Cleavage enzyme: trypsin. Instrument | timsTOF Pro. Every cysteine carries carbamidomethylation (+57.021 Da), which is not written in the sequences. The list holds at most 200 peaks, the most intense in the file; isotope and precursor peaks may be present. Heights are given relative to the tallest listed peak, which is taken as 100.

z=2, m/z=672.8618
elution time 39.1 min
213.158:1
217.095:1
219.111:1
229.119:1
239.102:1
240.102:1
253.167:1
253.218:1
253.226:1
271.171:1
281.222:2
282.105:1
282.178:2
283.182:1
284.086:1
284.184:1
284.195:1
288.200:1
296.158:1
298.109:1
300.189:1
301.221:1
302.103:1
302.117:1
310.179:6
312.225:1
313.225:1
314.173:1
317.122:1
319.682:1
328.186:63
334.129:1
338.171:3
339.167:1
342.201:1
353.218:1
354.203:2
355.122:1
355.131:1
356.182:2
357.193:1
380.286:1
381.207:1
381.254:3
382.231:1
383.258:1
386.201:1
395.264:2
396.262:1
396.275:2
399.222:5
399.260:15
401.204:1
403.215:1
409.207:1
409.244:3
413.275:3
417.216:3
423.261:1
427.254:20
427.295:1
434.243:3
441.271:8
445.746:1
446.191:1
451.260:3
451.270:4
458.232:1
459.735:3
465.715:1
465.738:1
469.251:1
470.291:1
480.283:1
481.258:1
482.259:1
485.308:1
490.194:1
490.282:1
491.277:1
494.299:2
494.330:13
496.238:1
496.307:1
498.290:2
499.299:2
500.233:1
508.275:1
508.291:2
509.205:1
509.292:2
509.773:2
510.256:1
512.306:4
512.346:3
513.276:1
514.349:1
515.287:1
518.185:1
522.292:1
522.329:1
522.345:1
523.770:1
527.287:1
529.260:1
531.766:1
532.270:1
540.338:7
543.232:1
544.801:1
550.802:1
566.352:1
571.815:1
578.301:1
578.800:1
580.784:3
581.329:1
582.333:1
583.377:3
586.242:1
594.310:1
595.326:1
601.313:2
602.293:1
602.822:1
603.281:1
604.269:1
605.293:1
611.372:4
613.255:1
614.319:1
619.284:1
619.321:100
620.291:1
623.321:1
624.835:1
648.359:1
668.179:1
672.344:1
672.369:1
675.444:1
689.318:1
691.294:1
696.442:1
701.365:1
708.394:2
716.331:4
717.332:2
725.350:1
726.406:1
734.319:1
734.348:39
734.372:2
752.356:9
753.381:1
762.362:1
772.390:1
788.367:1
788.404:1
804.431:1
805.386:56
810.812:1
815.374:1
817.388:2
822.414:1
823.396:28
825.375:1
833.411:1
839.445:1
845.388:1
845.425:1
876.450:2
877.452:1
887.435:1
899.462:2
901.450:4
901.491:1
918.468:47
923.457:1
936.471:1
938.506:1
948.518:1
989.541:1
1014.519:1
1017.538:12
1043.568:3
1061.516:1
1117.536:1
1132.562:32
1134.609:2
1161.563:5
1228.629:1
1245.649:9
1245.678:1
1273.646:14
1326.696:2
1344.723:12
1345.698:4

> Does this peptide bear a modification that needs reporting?
Yes: dehydration on E8.

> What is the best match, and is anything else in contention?
VLDVLADE(-18.01)GYIR [0.90]

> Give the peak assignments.
b2+ at 213.158, internal-LD at 229.119, y2-NH3+ at 271.171, internal-DE(-18.01)G at 284.086, internal-VLA at 284.195, y2+ at 288.200, a3+ at 300.189, b3-H2O+ at 310.179, b3+ at 328.186, internal-ADE(-18.01)G at 355.122, internal-DVLA at 399.222, a4+ at 399.260, b4-H2O+ at 409.244, b4+ at 427.254, y3-NH3+ at 434.243, internal-LDVL at 441.271, y3+ at 451.270, y8++ at 459.735, y4+ at 508.291, a5+ at 512.346, b5-H2O+ at 522.329, b5+ at 540.338, a6+ at 583.377, y5-H2O+ at 601.313, y5-NH3+ at 602.293, b6+ at 611.372, y11-H2O++ at 614.319, y5+ at 619.321, y11++ at 623.321, b7-H2O+ at 708.394, y6-H2O+ at 716.331, y6-H2O+ isotope at 717.332, b7+ at 726.406, y6+ at 734.348, y7-NH3+ at 788.367, y7+ at 805.386, b9-H2O+ at 876.450, b9-H2O+ isotope at 877.452, y8-NH3+ at 901.450, y8+ at 918.468, y9+ at 1017.538, y10+ at 1132.562, y11-NH3+ at 1228.629, y11+ at 1245.649, p+ at 1344.723

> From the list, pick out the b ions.
b2, b3, b4, b5, b6 and b7.

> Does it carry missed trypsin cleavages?
No missed sites.

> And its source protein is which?
Small ribosomal subunit protein uS8 (rpsH, B8H4E8), residues 36 to 47.

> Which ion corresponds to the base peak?
The ion y5+ gives the peak at m/z 619.321; it corresponds to the last 5 residues (EGYIR), charge 1+.